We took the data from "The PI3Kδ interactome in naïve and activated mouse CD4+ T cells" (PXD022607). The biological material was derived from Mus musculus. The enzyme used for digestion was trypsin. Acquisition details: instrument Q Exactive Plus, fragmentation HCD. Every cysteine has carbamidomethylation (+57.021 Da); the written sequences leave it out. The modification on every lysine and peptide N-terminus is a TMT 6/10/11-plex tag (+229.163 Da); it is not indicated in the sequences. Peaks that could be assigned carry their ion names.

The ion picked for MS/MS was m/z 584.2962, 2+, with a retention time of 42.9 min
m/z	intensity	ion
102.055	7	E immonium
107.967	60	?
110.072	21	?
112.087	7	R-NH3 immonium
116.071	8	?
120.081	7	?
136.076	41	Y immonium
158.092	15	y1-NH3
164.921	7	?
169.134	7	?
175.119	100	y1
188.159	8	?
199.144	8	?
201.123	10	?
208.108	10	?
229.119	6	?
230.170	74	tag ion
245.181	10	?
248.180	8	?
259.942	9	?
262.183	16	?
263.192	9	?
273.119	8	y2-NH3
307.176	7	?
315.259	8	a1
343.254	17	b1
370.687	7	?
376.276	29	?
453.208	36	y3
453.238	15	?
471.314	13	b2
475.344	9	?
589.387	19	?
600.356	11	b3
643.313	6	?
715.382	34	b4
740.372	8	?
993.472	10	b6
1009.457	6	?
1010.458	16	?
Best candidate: LQEDYDR, 0.98
Modified residues: only the fixed ones
Calculated monoisotopic mass: 1166.5771 Da
Bonds covered: 5 of 6
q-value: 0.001
Stretches of unproven order: Y5-D6